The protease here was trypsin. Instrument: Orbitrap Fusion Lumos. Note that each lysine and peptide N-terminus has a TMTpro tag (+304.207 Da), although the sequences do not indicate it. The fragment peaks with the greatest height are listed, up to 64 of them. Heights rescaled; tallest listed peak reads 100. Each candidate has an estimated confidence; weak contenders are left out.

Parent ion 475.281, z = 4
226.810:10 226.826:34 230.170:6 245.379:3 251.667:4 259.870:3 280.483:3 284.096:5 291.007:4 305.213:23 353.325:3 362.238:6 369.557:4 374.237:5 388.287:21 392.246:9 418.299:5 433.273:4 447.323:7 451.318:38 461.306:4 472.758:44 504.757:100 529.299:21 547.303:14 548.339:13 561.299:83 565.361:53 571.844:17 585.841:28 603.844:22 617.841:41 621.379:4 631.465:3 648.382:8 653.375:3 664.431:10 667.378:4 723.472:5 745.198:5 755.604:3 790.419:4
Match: LGM(+15.99)DRDIIVNK
Reliability: 99%
Cleavages seen: 6 of 10; Measured neutral mass: 1897.095 Da
Labelled peaks: 305.213: whole tag, 418.299: b1, 447.323: a2, 451.318: y1, 504.757: b6^2, 548.339: y2-NH3, 561.299: b7^2, 565.361: y2, 617.841: b8^2, 664.431: y3, 667.378: b9^2